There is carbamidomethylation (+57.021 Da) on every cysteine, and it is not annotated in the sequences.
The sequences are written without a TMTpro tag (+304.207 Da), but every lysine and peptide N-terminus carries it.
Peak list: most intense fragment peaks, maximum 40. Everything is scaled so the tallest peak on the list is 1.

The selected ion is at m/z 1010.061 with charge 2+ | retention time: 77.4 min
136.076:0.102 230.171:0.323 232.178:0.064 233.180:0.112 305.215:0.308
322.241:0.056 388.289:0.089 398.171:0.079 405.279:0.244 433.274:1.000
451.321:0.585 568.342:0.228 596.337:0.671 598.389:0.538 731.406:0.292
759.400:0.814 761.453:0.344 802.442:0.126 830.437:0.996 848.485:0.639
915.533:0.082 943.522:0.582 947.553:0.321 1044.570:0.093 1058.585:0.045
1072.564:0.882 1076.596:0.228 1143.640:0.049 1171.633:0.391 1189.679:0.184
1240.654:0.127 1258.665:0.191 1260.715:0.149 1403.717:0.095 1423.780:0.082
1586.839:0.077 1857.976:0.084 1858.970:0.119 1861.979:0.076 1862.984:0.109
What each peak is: 451.321 (y1), 598.389 (y2), 761.453 (y3), 848.485 (y4), 947.553 (y5), 1076.596 (y6), 1189.679 (y7), 1260.715 (y8), 1423.780 (y9), 1586.839 (y10), 433.274 (b1), 596.337 (b2), 759.400 (b3), 830.437 (b4), 943.522 (b5), 1072.564 (b6), 1171.633 (b7), 1258.665 (b8), 1058.585 (y6-H2O), 1240.654 (b8-H2O), 1403.717 (b9-H2O), 405.279 (a1), 568.342 (a2), 731.406 (a3), 802.442 (a4), 915.533 (a5), 1044.570 (a6), 1143.640 (a7), 398.171 (int. YYA), 136.076 (Imm-Y), 305.215 (intact tag)
Proposed sequence: QYYALEVSYFK
Assignment confidence: 99%
Not ruled out: none close
Formula: C85[13C]14H145N15[15N]4O25
Explained intensity: 91%
Cleavages seen: 10 of 10
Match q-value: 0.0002
From protein: COP9 signalosome complex subunit 5 (COPS5, Q92905)
Organism: Homo sapiens
Measured neutral mass: 2018.107 Da
Residues whose order the peaks leave open: none

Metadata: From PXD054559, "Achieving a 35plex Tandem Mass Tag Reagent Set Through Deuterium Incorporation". The sample was obtained from Homo sapiens. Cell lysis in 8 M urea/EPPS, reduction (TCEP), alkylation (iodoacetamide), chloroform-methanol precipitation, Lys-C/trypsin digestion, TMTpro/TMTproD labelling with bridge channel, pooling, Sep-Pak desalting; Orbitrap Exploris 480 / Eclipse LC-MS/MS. Sample conditions: material: cells. Proteolysis was carried out with trypsin. The technique used to fragment the peptides was HCD.